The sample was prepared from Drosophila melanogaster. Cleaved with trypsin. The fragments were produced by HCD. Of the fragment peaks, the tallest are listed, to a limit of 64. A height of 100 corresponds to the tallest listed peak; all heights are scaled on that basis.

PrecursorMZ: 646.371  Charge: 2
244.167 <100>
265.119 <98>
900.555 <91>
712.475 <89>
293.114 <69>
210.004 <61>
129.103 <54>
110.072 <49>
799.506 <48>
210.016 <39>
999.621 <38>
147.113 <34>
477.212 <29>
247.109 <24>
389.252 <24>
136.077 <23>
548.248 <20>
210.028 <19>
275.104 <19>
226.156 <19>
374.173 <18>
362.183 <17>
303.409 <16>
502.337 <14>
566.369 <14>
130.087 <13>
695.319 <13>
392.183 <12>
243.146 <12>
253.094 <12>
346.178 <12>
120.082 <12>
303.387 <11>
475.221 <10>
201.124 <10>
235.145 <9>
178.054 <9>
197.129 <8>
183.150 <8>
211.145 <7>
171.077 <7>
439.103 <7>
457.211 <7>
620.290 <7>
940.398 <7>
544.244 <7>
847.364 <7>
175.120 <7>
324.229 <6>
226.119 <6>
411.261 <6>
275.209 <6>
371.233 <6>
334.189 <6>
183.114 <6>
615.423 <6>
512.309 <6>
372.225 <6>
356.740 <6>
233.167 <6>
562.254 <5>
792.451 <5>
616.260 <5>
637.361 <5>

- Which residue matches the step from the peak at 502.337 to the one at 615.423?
  The step is 113.086; leucine or isoleucine (L/I) has residue mass 113.084 and matches it.

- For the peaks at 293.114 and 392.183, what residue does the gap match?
  Gap 99.069: valine (V), residue mass 99.068.

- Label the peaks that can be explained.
  y1 = 147.113 | y2 = 275.209 | y3 = 389.252 | y4 = 502.337 | y5 = 615.423 | y6 = 712.475 | y6++ = 356.740 | y7 = 799.506 | y8 = 900.555 | y9 = 999.621 | b2 = 293.114 | b3 = 392.183 | y1-H2O = 129.103 | y1-NH3 = 130.087 | y3-NH3 = 372.225 | b2-H2O = 275.104 | b3-H2O = 374.173 | b4-H2O = 475.221 | b5-H2O = 562.254 | a2 = 265.119 | precursor-H2O++ = 637.361 | int. VT-H2O = 183.114 | int. PI-CO = 183.150 | int. VT = 201.124 | int. PI = 211.145 | int. NK = 243.146 | int. PII = 324.229 | int. SPII = 411.261 | int. PIINK = 566.369 | imm Y = 136.077

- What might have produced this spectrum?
  EYVTSPIINKK (confidence 99%)

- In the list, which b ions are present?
  b2 and b3.